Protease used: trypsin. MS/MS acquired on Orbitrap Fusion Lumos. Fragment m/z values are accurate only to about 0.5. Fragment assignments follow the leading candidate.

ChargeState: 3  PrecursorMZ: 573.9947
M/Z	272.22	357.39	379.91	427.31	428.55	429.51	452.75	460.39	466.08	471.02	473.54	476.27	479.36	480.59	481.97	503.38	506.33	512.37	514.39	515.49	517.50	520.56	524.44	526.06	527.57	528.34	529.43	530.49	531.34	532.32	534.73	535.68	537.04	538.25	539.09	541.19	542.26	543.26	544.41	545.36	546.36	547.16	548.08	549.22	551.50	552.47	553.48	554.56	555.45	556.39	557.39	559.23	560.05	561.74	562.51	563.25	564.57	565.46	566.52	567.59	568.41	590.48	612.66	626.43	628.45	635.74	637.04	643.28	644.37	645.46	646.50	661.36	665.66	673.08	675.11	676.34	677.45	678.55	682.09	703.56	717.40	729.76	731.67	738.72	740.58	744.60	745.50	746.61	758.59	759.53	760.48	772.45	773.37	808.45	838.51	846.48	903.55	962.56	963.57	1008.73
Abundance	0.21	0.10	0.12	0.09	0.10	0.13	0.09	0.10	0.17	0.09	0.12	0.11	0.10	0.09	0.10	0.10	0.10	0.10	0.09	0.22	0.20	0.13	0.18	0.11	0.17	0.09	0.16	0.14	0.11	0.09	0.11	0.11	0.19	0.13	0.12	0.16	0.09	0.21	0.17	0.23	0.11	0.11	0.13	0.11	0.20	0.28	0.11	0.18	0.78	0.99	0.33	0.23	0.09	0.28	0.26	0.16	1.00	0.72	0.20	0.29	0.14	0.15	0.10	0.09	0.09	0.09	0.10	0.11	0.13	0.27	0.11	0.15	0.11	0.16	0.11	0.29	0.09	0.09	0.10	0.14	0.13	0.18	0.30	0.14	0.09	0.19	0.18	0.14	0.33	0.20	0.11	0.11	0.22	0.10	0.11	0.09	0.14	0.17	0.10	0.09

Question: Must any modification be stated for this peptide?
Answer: Affirmative: carbamidomethylation on C7.

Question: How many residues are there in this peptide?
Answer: The peptide has 14 residues.

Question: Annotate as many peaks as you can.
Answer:
y4	517.50
y5 +Q	645.46
y6 +I	758.59
y7++ +V	429.51
b5	556.39
b6 +F	703.56
b8 +C(cam)V	962.56
b8++	481.97
b5 isotope	557.39
y5 isotope	646.50
y6 isotope	759.53
b8 isotope	963.57

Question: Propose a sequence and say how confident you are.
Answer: RLTGQFC(cam)VIQTLKR
Conf.: 0.99
Could also be: n/a

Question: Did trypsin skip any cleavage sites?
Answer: After R1 and K13; 2 in total.